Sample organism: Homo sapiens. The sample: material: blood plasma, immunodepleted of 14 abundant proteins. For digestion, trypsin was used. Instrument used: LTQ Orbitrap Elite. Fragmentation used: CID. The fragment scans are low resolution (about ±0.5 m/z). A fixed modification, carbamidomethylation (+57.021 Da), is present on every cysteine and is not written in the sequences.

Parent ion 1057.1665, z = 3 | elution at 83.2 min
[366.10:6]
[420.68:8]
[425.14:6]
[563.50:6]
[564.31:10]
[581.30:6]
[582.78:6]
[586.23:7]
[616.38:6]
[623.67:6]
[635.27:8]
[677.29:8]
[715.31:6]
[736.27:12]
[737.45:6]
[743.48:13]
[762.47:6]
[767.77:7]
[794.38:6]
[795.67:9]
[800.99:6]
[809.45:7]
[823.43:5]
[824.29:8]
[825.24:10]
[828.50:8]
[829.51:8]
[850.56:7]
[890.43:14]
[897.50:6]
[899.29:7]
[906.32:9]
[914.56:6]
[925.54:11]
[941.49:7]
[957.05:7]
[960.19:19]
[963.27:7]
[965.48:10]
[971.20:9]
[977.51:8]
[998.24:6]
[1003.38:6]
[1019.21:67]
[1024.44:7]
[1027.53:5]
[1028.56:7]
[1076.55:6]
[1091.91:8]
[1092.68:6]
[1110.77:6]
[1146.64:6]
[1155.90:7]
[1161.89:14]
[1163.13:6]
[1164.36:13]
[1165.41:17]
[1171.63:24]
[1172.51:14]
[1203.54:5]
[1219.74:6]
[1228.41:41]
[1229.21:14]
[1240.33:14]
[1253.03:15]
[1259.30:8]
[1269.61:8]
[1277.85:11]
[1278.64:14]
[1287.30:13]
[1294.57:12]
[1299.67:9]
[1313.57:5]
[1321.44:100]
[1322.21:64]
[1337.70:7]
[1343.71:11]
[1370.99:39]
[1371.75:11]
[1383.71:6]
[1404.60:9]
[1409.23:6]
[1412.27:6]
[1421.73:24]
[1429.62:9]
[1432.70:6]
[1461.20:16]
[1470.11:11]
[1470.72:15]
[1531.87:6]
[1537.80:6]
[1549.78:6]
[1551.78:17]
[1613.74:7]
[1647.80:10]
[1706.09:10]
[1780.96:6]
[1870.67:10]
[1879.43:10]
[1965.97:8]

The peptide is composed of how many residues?
Peptide length = 27 residues.

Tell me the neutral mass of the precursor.
Using (m/z − 1.00728) × 3, the mass is 3168.478 Da.

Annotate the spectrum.
y22++ 1321.44, y26+++ 1019.21, y20++ 1228.41, y23++ 1370.99, y12 1421.73, y19++ 1171.63, y10 1164.36, y6 736.27, b25++ 1470.11, y21++ 1277.85, y14 1647.80, y12-NH3 1404.60, y15++ 906.32, b8 828.50, y18++ 1091.91, y14++ 824.29, y5 635.27, y13++ 767.77, y6 isotope 737.45, b24++ 1412.27, b7 715.31, y7++ 425.14, y10++ 582.78, b17++ 1003.38, b6 616.38, y17++ 1027.53

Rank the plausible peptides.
{"DGEKVSVLCQENYLIQEGEEITCKDGR": 0.99}